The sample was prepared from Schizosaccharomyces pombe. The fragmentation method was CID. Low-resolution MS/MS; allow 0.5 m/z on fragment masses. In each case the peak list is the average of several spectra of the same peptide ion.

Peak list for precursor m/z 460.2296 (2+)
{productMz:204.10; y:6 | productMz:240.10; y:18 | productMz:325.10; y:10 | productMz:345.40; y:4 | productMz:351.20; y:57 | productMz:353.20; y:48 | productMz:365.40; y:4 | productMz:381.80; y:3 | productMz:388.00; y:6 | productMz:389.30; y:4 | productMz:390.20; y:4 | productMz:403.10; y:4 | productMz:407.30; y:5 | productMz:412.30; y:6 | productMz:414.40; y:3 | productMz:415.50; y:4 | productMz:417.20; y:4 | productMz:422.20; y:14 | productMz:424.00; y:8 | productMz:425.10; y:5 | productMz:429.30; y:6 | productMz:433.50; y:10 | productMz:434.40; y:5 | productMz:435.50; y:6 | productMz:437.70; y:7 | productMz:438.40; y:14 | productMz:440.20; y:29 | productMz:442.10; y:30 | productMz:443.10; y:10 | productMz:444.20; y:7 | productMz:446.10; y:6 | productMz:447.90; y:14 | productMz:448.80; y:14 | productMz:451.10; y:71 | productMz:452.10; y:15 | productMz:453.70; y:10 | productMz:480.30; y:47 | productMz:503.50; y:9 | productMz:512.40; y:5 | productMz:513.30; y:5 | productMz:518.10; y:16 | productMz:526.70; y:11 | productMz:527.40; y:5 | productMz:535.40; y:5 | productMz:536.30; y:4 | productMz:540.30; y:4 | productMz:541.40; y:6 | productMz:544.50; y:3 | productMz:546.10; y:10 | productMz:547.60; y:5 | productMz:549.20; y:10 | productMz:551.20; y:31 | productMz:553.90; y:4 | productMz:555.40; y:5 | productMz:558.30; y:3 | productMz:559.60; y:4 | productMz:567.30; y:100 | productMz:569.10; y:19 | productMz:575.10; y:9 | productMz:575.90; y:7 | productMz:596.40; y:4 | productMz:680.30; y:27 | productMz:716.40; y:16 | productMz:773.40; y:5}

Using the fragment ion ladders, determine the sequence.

For precursor m/z 460.2296 and charge 2+: neutral mass 918.445 Da.

Starting from water plus a proton (19.018), the y series reads from the C-terminus:
y2 204.10: +185.08 = a gap, perhaps A + N, or G + K/Q
y3 351.20: +147.10 = F
y4 480.30: +129.10 = E
y5 567.30: +87.00 = S
y6 680.30: +113.00 = L/I
Difference between MH+ and the last y ion: 239.15 = a gap (residues unknown)

Reading the b ions from the N-terminus, with a proton (1.007) as the start:
b(n) 240.10: +239.09 = a gap (residues unknown)
b(n) 353.20: +113.10 = L/I
b(n) 440.20: +87.00 = S
b(n) 716.40: +276.20 = a gap, perhaps E + F, or E + M(+15.99), or L/I + Y
b(n) 773.40: +57.00 = G
Difference between MH+ less water and the last b ion: 128.04 = K/Q

From these steps alone: <239.09>LSEFG(K/Q). Each L may be isoleucine.

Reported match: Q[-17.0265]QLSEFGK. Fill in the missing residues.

239.09 Da is Q[-17.0265]Q, whose residues add up to 239.091.
Whole peptide: calculated 918.445 Da, measured 918.445.

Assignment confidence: almost certain
Assigned peaks: y5 567.30, precursor-H2O^2 451.10, y3 351.20, b3 353.20, y4 480.30, b5-H2O 551.20, b4 440.20, y6 680.30, b2 240.10, b6 716.40, b4-H2O 422.20, a3 325.10, y2 204.10, b7 773.40